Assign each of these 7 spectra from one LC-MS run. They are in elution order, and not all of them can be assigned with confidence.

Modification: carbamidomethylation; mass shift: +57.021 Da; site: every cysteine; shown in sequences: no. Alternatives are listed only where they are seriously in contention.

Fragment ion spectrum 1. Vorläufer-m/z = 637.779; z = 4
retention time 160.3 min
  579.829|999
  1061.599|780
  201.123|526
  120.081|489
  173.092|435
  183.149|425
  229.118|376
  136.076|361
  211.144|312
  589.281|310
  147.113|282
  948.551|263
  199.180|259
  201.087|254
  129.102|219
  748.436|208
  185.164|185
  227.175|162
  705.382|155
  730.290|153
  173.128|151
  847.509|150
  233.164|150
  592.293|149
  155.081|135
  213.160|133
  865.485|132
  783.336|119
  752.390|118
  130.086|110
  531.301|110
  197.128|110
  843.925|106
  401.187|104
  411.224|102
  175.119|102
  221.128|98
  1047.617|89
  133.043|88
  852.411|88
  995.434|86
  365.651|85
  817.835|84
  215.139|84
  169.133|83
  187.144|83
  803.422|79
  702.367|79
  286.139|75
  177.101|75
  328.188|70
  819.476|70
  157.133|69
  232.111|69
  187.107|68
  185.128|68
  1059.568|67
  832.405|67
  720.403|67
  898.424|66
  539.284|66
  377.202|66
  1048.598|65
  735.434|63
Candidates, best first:
1) AEGSDVANAVLDGADCIM(+15.99)LSGETAK with a calcium ion in place of two protons (+37.947 Da) (unlocalised) [about even, 40%]
2) anything else [about even, 60%]
Observed mass: 2547.087 Da
Annotated peaks:
  579.829|999 = ?
  1061.599|780 = ?
  201.123|526 = y2-NH3
  120.081|489 = ?
  173.092|435 = a2
  183.149|425 = ?
  229.118|376 = ?
  136.076|361 = ?
  211.144|312 = ?
  589.281|310 = ?
  147.113|282 = y1
  948.551|263 = ?
  199.180|259 = ?
  201.087|254 = b2
  129.102|219 = y1-H2O
  748.436|208 = ?
  185.164|185 = ?
  227.175|162 = ?
  705.382|155 = y7
  730.290|153 = ?
  173.128|151 = ?
  847.509|150 = ?
  233.164|150 = ?
  592.293|149 = y6
  155.081|135 = ?
  213.160|133 = ?
  865.485|132 = ?
  783.336|119 = ?
  752.390|118 = ?
  130.086|110 = y1-NH3
  531.301|110 = ?
  197.128|110 = ?
  843.925|106 = ?
  401.187|104 = ?
  411.224|102 = ?
  175.119|102 = ?
  221.128|98 = ?
  1047.617|89 = ?
  133.043|88 = C(cam) immonium
  852.411|88 = y8
  995.434|86 = y19^2+
  365.651|85 = ?
  817.835|84 = y15^2+
  215.139|84 = ?
  169.133|83 = ?
  187.144|83 = ?
  803.422|79 = ?
  702.367|79 = ?
  286.139|75 = ?
  177.101|75 = ?
  328.188|70 = ?
  819.476|70 = ?
  157.133|69 = ?
  232.111|69 = ?
  187.107|68 = ?
  185.128|68 = ?
  1059.568|67 = ?
  832.405|67 = ?
  720.403|67 = ?
  898.424|66 = ?
  539.284|66 = ?
  377.202|66 = ?
  1048.598|65 = ?
  735.434|63 = ?

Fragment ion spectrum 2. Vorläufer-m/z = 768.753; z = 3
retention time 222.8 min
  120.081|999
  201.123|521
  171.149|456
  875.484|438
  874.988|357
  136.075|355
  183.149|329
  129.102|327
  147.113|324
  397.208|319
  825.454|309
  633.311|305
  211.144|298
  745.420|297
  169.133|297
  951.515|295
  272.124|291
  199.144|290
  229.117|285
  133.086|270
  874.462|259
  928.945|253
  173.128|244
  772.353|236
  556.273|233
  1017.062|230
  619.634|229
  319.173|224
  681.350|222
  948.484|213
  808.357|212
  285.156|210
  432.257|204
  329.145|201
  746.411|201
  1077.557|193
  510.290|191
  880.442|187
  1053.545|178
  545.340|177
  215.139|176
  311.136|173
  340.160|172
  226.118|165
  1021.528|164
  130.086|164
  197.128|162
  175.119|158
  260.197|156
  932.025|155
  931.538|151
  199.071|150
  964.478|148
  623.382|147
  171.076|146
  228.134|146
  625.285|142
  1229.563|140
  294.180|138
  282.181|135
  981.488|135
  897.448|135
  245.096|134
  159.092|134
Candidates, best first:
1) (+43.01)-DLGNLVLRPFGLSTENFQIK [less likely, 35%]
2) anything else [more likely than not, 65%]
Observed mass: 2303.237 Da
Annotated peaks:
  120.081|999 = F immonium
  201.123|521 = ?
  171.149|456 = ?
  875.484|438 = y15^2+ isotope
  874.988|357 = y15^2+
  136.075|355 = ?
  183.149|329 = ?
  129.102|327 = y1-H2O
  147.113|324 = y1
  397.208|319 = ?
  825.454|309 = y14^2+
  633.311|305 = ?
  211.144|298 = ?
  745.420|297 = ?
  169.133|297 = ?
  951.515|295 = ?
  272.124|291 = b2
  199.144|290 = ?
  229.117|285 = ?
  133.086|270 = ?
  874.462|259 = ?
  928.945|253 = ?
  173.128|244 = ?
  772.353|236 = ?
  556.273|233 = b5
  1017.062|230 = y18^2+
  619.634|229 = ?
  319.173|224 = ?
  681.350|222 = ?
  948.484|213 = y8-H2O
  808.357|212 = ?
  285.156|210 = LGN internal
  432.257|204 = ?
  329.145|201 = b3
  746.411|201 = ?
  1077.557|193 = ?
  510.290|191 = ?
  880.442|187 = ?
  1053.545|178 = ?
  545.340|177 = ?
  215.139|176 = ?
  311.136|173 = b3-H2O
  340.160|172 = ?
  226.118|165 = ?
  1021.528|164 = ?
  130.086|164 = y1-NH3
  197.128|162 = ?
  175.119|158 = ?
  260.197|156 = y2
  932.025|155 = ?
  931.538|151 = y16^2+
  199.071|150 = ?
  964.478|148 = ?
  623.382|147 = ?
  171.076|146 = ?
  228.134|146 = ?
  625.285|142 = ?
  1229.563|140 = ?
  294.180|138 = ?
  282.181|135 = ?
  981.488|135 = ?
  897.448|135 = ?
  245.096|134 = ?
  159.092|134 = ?

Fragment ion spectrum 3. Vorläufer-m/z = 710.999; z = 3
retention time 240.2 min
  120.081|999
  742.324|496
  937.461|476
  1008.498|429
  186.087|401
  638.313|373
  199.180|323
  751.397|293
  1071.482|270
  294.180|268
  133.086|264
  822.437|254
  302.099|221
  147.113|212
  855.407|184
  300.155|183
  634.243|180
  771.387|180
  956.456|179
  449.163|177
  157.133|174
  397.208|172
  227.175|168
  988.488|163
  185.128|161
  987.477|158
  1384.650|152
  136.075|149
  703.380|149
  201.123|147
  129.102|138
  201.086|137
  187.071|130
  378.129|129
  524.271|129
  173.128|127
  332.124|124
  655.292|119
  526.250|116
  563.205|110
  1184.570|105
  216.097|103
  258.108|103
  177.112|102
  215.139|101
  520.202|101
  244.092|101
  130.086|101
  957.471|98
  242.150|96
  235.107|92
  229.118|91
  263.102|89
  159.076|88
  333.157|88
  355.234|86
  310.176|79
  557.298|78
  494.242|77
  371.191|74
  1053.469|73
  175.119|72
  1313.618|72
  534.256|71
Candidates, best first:
1) (+43.01)-AAFDDAIAELDTLSEESYK [highly likely, 85%]
2) anything else [less likely, 15%]
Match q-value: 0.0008 | Species: Homo sapiens | Observed mass: 2129.975 Da | Residues the ladder does not order: A1-A2
Annotated peaks:
  120.081|999 = F immonium
  742.324|496 = y6
  937.461|476 = ?
  1008.498|429 = ?
  186.087|401 = b2
  638.313|373 = ?
  199.180|323 = ?
  751.397|293 = ?
  1071.482|270 = y9
  294.180|268 = ?
  133.086|264 = ?
  822.437|254 = ?
  302.099|221 = DDA internal
  147.113|212 = y1
  855.407|184 = y7
  300.155|183 = DAI internal
  634.243|180 = b6
  771.387|180 = ?
  956.456|179 = y8
  449.163|177 = AFDD internal
  157.133|174 = ?
  397.208|172 = y3
  227.175|168 = ?
  988.488|163 = ?
  185.128|161 = ?
  987.477|158 = ?
  1384.650|152 = y12
  136.075|149 = Y immonium
  703.380|149 = ?
  201.123|147 = ?
  129.102|138 = y1-H2O
  201.086|137 = ?
  187.071|130 = ?
  378.129|129 = FDD internal
  524.271|129 = ?
  173.128|127 = ?
  332.124|124 = ?
  655.292|119 = y5
  526.250|116 = y4
  563.205|110 = b5
  1184.570|105 = y10
  216.097|103 = ?
  258.108|103 = ?
  177.112|102 = ?
  215.139|101 = ?
  520.202|101 = ?
  244.092|101 = ?
  130.086|101 = y1-NH3
  957.471|98 = ?
  242.150|96 = ?
  235.107|92 = ?
  229.118|91 = ?
  263.102|89 = ?
  159.076|88 = ?
  333.157|88 = b3
  355.234|86 = ?
  310.176|79 = y2
  557.298|78 = ?
  494.242|77 = ?
  371.191|74 = DAIA internal
  1053.469|73 = y9-H2O
  175.119|72 = ?
  1313.618|72 = y11
  534.256|71 = ?

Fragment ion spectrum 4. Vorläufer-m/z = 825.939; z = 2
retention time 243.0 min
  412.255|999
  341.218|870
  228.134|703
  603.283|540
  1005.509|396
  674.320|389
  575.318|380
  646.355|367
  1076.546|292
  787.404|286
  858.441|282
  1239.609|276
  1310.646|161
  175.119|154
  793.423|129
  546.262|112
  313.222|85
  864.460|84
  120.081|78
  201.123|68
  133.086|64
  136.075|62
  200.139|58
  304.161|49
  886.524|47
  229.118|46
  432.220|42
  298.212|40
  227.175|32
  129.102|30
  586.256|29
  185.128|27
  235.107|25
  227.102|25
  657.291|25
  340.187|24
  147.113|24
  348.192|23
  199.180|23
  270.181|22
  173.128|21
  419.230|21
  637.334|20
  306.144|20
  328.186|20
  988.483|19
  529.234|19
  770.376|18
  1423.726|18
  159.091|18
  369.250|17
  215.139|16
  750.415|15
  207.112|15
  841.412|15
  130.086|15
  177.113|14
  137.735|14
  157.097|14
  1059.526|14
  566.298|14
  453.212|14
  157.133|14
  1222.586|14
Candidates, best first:
1) (+43.01)-ALLAYAFALAGNQER [highly likely, 90%]
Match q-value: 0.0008 | Species: Bos taurus | Observed mass: 1649.863 Da | Residues the ladder does not order: A1-L2
Annotated peaks:
  412.255|999 = b4
  341.218|870 = b3
  228.134|703 = b2
  603.283|540 = y5
  1005.509|396 = y9
  674.320|389 = y6
  575.318|380 = b5
  646.355|367 = b6
  1076.546|292 = y10
  787.404|286 = y7
  858.441|282 = y8
  1239.609|276 = y11
  1310.646|161 = y12
  175.119|154 = y1
  793.423|129 = b7
  546.262|112 = y4
  313.222|85 = a3
  864.460|84 = b8
  120.081|78 = F immonium
  201.123|68 = ?
  133.086|64 = ?
  136.075|62 = Y immonium
  200.139|58 = a2
  304.161|49 = y2
  886.524|47 = ?
  229.118|46 = ?
  432.220|42 = y3
  298.212|40 = LLA internal
  227.175|32 = LL internal
  129.102|30 = ?
  586.256|29 = y5-NH3
  185.128|27 = LA internal
  235.107|25 = AY internal
  227.102|25 = ?
  657.291|25 = y6-NH3
  340.187|24 = ?
  147.113|24 = ?
  348.192|23 = LAY internal
  199.180|23 = LL-CO internal
  270.181|22 = ?
  173.128|21 = ?
  419.230|21 = LAYA internal
  637.334|20 = ?
  306.144|20 = AYA internal
  328.186|20 = ?
  988.483|19 = y9-NH3
  529.234|19 = y4-NH3
  770.376|18 = y7-NH3
  1423.726|18 = y13
  159.091|18 = ?
  369.250|17 = ?
  215.139|16 = ?
  750.415|15 = ?
  207.112|15 = AY-CO internal
  841.412|15 = y8-NH3
  130.086|15 = ?
  177.113|14 = ?
  137.735|14 = ?
  157.097|14 = ?
  1059.526|14 = y10-NH3
  566.298|14 = ?
  453.212|14 = AYAF internal
  157.133|14 = LA-CO internal
  1222.586|14 = y11-NH3

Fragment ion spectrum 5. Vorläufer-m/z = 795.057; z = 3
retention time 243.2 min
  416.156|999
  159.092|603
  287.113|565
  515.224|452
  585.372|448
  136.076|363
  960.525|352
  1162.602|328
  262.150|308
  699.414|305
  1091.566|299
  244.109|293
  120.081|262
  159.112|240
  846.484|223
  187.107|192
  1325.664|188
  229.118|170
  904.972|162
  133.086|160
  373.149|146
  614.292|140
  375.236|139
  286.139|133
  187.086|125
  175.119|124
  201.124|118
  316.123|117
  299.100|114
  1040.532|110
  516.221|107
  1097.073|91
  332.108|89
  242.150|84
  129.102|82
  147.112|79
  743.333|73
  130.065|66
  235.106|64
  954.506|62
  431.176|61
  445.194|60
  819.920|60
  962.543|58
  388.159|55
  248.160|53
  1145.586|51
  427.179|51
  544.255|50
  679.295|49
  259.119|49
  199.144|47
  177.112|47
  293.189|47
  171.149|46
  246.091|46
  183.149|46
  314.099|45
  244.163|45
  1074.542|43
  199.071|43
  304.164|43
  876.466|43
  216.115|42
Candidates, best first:
1) (+43.01)-GWEVVESDLYAMNFNPIISR [highly likely, 90%]
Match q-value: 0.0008 | Species: Homo sapiens | Observed mass: 2382.149 Da | Residues the ladder does not order: G1-W2, S7-L9, P16-I17
Annotated peaks:
  416.156|999 = b3
  159.092|603 = W immonium
  287.113|565 = b2
  515.224|452 = b4
  585.372|448 = y5
  136.076|363 = Y immonium
  960.525|352 = y8
  1162.602|328 = y10
  262.150|308 = y2
  699.414|305 = y6
  1091.566|299 = y9
  244.109|293 = ?
  120.081|262 = F immonium
  159.112|240 = ?
  846.484|223 = y7
  187.107|192 = ?
  1325.664|188 = y11
  229.118|170 = EV internal
  904.972|162 = ?
  133.086|160 = ?
  373.149|146 = ?
  614.292|140 = b5
  375.236|139 = y3
  286.139|133 = ?
  187.086|125 = ?
  175.119|124 = y1
  201.124|118 = IS internal
  316.123|117 = ?
  299.100|114 = ?
  1040.532|110 = ?
  516.221|107 = ?
  1097.073|91 = ?
  332.108|89 = ESD internal
  242.150|84 = ?
  129.102|82 = ?
  147.112|79 = ?
  743.333|73 = b6
  130.065|66 = ?
  235.106|64 = YA internal
  954.506|62 = ?
  431.176|61 = VESD internal
  445.194|60 = ESDL internal
  819.920|60 = ?
  962.543|58 = ?
  388.159|55 = a3
  248.160|53 = ?
  1145.586|51 = y10-NH3
  427.179|51 = ?
  544.255|50 = ?
  679.295|49 = ?
  259.119|49 = a2
  199.144|47 = VV internal
  177.112|47 = ?
  293.189|47 = y5^2+
  171.149|46 = VV-CO internal
  246.091|46 = MN internal
  183.149|46 = ?
  314.099|45 = ESD-H2O internal
  244.163|45 = ?
  1074.542|43 = y9-NH3
  199.071|43 = ?
  304.164|43 = ?
  876.466|43 = ?
  216.115|42 = ?

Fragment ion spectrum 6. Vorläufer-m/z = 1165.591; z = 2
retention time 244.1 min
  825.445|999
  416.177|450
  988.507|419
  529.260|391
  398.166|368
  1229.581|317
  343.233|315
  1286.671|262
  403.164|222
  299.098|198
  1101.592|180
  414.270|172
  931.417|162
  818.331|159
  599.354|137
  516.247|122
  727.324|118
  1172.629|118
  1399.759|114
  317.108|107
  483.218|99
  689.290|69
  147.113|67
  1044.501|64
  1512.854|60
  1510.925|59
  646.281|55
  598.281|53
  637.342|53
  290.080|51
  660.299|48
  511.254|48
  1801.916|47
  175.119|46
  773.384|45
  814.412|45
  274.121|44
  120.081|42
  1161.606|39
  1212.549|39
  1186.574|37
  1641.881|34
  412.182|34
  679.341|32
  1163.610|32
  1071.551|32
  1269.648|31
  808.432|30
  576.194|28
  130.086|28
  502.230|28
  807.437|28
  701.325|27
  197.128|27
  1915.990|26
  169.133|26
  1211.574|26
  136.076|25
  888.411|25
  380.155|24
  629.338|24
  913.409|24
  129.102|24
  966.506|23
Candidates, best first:
1) (+43.01)-DGTVLCELINALYPEGQAPVK [more likely than not, 75%]
2) anything else [less likely, 25%]
Observed mass: 2329.167 Da
Annotated peaks:
  825.445|999 = y8
  416.177|450 = b4
  988.507|419 = y9
  529.260|391 = b5
  398.166|368 = b4-H2O
  1229.581|317 = b11
  343.233|315 = y3
  1286.671|262 = y12
  403.164|222 = LCE internal
  299.098|198 = b3-H2O
  1101.592|180 = y10
  414.270|172 = y4
  931.417|162 = b8
  818.331|159 = b7
  599.354|137 = y6
  516.247|122 = LCEL internal
  727.324|118 = ?
  1172.629|118 = y11
  1399.759|114 = y13
  317.108|107 = b3
  483.218|99 = PEGQA internal
  689.290|69 = b6
  147.113|67 = y1
  1044.501|64 = b9
  1512.854|60 = ?
  1510.925|59 = ?
  646.281|55 = ?
  598.281|53 = ?
  637.342|53 = ?
  290.080|51 = CE internal
  660.299|48 = ?
  511.254|48 = b5-H2O
  1801.916|47 = y16
  175.119|46 = ?
  773.384|45 = ?
  814.412|45 = ?
  274.121|44 = LC internal
  120.081|42 = ?
  1161.606|39 = ?
  1212.549|39 = b11-NH3
  1186.574|37 = ?
  1641.881|34 = y15
  412.182|34 = PEGQ internal
  679.341|32 = ?
  1163.610|32 = ?
  1071.551|32 = ?
  1269.648|31 = y12-NH3
  808.432|30 = ?
  576.194|28 = ?
  130.086|28 = y1-NH3
  502.230|28 = VLCE internal
  807.437|28 = y8-H2O
  701.325|27 = ?
  197.128|27 = PV internal
  1915.990|26 = ?
  169.133|26 = PV-CO internal
  1211.574|26 = b11-H2O
  136.076|25 = Y immonium
  888.411|25 = ?
  380.155|24 = ?
  629.338|24 = ?
  913.409|24 = b8-H2O
  129.102|24 = y1-H2O
  966.506|23 = ?

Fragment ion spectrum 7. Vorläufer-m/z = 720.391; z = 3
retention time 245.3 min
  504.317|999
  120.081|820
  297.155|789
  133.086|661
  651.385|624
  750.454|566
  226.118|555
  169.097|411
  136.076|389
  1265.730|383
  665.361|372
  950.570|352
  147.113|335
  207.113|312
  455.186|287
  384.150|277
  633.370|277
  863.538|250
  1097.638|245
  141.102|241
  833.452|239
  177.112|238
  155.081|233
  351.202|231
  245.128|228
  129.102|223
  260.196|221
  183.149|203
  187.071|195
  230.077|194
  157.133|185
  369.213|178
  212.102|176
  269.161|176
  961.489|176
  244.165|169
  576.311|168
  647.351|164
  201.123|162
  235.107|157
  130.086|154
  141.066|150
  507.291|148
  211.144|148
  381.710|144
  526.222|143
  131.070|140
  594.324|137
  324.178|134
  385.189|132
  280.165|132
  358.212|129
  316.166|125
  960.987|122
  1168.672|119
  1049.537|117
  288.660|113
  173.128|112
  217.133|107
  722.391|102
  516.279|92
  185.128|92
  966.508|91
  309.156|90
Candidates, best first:
1) (+43.01)-GEPGAAPLSAPAFSLVFPFLK [highly likely, 85%]
2) anything else [less likely, 15%]
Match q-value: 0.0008 | Species: Homo sapiens | Observed mass: 2158.151 Da | Residues the ladder does not order: G1-E2, P3-G4, P7-A10, P18-F19
Annotated peaks:
  504.317|999 = y4
  120.081|820 = F immonium
  297.155|789 = PGAA internal
  133.086|661 = ?
  651.385|624 = y5
  750.454|566 = y6
  226.118|555 = PGA internal
  169.097|411 = ?
  136.076|389 = ?
  1265.730|383 = y11
  665.361|372 = ?
  950.570|352 = y8
  147.113|335 = y1
  207.113|312 = ?
  455.186|287 = b5
  384.150|277 = b4
  633.370|277 = y11^2+
  863.538|250 = y7
  1097.638|245 = y9
  141.102|241 = ?
  833.452|239 = ?
  177.112|238 = ?
  155.081|233 = ?
  351.202|231 = ?
  245.128|228 = ?
  129.102|223 = y1-H2O
  260.196|221 = y2
  183.149|203 = ?
  187.071|195 = ?
  230.077|194 = b2
  157.133|185 = ?
  369.213|178 = APLS internal
  212.102|176 = ?
  269.161|176 = ?
  961.489|176 = ?
  244.165|169 = ?
  576.311|168 = ?
  647.351|164 = ?
  201.123|162 = ?
  235.107|157 = ?
  130.086|154 = y1-NH3
  141.066|150 = ?
  507.291|148 = PGAAPL internal
  211.144|148 = ?
  381.710|144 = ?
  526.222|143 = b6
  131.070|140 = ?
  594.324|137 = ?
  324.178|134 = ?
  385.189|132 = ?
  280.165|132 = ?
  358.212|129 = PFL internal
  316.166|125 = PAF internal
  960.987|122 = ?
  1168.672|119 = y10
  1049.537|117 = ?
  288.660|113 = ?
  173.128|112 = ?
  217.133|107 = ?
  722.391|102 = ?
  516.279|92 = PAFSL internal
  185.128|92 = ?
  966.508|91 = ?
  309.156|90 = ?

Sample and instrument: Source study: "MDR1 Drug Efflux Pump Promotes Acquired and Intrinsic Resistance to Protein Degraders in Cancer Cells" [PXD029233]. Sample from Homo sapiens. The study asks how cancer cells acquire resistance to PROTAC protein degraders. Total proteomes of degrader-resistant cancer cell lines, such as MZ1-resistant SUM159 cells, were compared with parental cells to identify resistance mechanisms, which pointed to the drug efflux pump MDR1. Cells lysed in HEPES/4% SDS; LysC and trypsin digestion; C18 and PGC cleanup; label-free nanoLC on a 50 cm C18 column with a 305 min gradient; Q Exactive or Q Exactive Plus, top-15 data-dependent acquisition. Experimental condition: strain: SUM159; material: cancer cells; resistance: MZ1-resistant; extract: total proteome. The enzyme used for digestion was trypsin. Note that fragmentation was by HCD.